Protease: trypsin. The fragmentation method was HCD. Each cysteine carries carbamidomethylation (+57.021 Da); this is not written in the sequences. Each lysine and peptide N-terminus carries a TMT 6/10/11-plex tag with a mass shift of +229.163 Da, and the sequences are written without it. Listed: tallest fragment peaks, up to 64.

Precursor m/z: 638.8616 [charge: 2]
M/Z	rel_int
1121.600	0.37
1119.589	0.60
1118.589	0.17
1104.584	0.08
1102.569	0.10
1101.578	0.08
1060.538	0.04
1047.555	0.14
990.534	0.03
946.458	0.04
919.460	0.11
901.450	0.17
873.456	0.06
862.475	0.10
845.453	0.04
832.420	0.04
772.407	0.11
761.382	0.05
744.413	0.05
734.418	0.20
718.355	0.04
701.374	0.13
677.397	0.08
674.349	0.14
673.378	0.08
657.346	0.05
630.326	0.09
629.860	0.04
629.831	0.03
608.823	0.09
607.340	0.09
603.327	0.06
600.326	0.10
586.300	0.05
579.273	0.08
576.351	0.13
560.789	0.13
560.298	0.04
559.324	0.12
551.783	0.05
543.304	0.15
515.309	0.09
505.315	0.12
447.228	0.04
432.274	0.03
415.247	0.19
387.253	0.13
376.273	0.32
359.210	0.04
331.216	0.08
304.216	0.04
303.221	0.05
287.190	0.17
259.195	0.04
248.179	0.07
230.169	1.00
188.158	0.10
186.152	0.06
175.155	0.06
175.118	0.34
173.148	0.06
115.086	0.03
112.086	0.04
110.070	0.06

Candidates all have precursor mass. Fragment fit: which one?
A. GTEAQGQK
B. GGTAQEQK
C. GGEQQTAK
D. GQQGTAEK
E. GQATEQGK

D, which is GQQGTAEK. Number of matched b and y ions: 4 for A, 4 for B, 4 for C, 14 for D and 6 for E.

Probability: 99%
Peak annotations:
intact tag: 230.169
a1+: 259.195
b1+: 287.190
y1+: 376.273
a2+: 387.253
b2+: 415.247
y2+: 505.315
a3+: 515.309
b3+: 543.304
y3-NH3+: 559.324
y3+: 576.351
b4+: 600.326
precursor-H2O++: 629.860
a5+: 673.378
y4+: 677.397
b5+: 701.374
y5+: 734.418
a6+: 744.413
b6+: 772.407
y6-NH3+: 845.453
y6+: 862.475
a7+: 873.456
b7+: 901.450
y7+: 990.534